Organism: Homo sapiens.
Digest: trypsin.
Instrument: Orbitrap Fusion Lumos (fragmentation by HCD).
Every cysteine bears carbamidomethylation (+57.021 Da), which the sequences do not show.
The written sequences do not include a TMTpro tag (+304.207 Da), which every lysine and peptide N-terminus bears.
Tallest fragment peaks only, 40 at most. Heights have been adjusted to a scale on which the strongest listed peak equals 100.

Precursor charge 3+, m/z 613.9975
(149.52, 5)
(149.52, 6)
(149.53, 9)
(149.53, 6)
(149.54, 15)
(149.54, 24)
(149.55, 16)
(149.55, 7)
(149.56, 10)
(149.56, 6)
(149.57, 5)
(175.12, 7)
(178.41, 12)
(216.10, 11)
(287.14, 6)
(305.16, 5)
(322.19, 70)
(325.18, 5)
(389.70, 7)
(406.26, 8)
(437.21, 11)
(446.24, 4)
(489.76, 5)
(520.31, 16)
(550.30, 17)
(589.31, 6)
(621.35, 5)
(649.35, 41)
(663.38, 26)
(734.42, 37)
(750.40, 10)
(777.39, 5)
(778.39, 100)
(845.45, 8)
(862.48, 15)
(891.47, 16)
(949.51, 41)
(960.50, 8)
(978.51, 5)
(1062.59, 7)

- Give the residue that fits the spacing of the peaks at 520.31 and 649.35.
  A gap of 129.04 fits glutamate (E), residue mass 129.04.

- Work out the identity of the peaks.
  175.12 y1 | 216.10 internal SQ | 287.14 internal SQA | 305.16 y2-NH3 | 322.19 y2 | 406.26 b1 | 437.21 y3 | 520.31 b2 | 550.30 y4 | 621.35 a3 | 649.35 b3 | 663.38 y5 | 734.42 y6 | 750.40 a4 | 778.39 b4 | 845.45 y7-NH3 | 862.48 y7 | 891.47 b5 | 949.51 y8 | 960.50 b6-H2O | 978.51 b6 | 1062.59 y9

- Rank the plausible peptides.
  TNEEISQAILDFR
How sure: high, 99%

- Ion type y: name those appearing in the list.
  y1, y2, y3, y4, y5, y6, y7, y8 and y9.